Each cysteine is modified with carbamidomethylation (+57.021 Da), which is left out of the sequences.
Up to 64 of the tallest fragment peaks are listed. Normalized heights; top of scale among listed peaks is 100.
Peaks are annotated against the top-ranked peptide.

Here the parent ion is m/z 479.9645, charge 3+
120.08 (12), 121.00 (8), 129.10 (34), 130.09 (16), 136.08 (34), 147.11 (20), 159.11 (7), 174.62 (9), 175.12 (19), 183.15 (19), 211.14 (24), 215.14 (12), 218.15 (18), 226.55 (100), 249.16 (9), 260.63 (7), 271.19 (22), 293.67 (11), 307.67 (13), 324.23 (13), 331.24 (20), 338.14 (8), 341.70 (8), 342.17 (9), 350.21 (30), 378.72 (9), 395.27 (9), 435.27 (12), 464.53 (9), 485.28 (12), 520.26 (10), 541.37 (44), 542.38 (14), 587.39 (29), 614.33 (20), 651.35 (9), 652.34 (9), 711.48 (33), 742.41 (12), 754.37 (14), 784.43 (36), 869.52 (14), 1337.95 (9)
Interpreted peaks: y1-H2O+ (129.10), y1-NH3+ (130.09), y1+ (147.11), y2+ (218.15), y5++ (271.19), b5++ (307.67), int LPI (324.23), y3+ (331.24), int PILA (395.27), b4+ (485.28), y5+ (541.37), b5+ (614.33), y7+ (711.48), b7+ (784.43)
Peptide: RKAEELGLPILAK
Posterior probability: 0.99
Lower-ranked matches: -
Modified residues: none
Chemical formula: C65H116N18O18
Calculated mass: 1436.8715 Da
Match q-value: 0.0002
Protein: 3-ketoacyl-CoA thiolase (FOMPIDRAFT_1059682, S8FTH8)

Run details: Sample origin: Fomitopsis pinicola. Protease used: trypsin. The peptides were measured on Orbitrap Exploris 480.